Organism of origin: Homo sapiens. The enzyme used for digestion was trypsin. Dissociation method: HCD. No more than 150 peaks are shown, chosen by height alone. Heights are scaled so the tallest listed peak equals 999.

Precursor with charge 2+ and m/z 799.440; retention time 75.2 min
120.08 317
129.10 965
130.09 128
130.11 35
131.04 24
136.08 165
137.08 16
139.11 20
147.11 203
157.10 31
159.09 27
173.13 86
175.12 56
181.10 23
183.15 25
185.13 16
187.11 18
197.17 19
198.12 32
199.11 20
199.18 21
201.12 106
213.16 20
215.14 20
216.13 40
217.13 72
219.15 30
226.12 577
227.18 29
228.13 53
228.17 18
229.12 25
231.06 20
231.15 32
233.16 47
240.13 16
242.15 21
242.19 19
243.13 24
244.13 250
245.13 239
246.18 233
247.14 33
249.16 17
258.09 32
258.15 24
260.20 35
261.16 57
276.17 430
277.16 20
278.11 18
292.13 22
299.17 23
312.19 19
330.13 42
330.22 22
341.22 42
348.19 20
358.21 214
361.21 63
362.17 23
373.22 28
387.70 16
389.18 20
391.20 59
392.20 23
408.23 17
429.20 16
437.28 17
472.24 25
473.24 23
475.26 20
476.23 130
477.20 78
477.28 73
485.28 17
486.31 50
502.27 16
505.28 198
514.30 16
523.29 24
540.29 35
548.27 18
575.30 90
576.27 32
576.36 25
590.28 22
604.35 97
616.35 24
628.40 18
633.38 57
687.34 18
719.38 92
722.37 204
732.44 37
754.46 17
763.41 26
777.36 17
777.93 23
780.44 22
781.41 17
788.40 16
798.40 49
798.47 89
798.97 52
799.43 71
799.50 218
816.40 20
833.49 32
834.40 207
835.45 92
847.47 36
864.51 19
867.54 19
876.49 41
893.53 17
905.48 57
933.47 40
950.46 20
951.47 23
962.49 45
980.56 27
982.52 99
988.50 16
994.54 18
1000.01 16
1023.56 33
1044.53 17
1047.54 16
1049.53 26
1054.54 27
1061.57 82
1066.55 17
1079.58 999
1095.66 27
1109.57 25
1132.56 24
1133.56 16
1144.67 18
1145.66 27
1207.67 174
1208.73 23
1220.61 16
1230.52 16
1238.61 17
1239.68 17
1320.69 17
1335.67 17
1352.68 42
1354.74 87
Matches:
1) (carb)-SIFKPFIFVDDVK [0.99]
Mods: carbamylation on the N-terminus | Explained intensity: 69% | Backbone bonds with an ion: 12 of 12 | Protein's organism: Homo sapiens | Order taken from the database: none
Identified fragments: y1 147.11; y2 246.18; y3 361.21; y4 476.23; y5 575.30; y6 722.37; y7 835.45; y8 982.52; y9 1079.58; y9 2+ 540.29; y10 1207.67; y11 1354.74; b1 131.04; b2 244.13; b3 391.20; b5 616.35; b6 763.41; b7 876.49; b8 1023.56; b11 1352.68; y1-H2O 129.10; y1-NH3 130.09; y2-H2O 228.17; y9-H2O 1061.57; b2-H2O 226.12; b4-NH3 502.27; b11-NH3 1335.67; a2 216.13; parent 2+ 799.43; int(PF-CO) 217.13; int(FV-CO) 219.15; int(DD) 231.06; int(IF-CO) 233.16; int(PF) 245.13; int(FV) 247.14; int(IF) 261.16; int(FK) 276.17; int(VDD) 330.13; int(PFI) 358.21; int(FVD) 362.17; int(FKP) 373.22; int(FIF) 408.23; int(VDDV) 429.20; int(IFVD) 475.26; int(FVDD) 477.20; int(IFKP) 486.31; int(PFIF) 505.28; int(PFIFV) 604.35; int(PFIFVD) 719.38; imm F 120.08; y1-H2O M+1 130.11; b3 M+1 392.20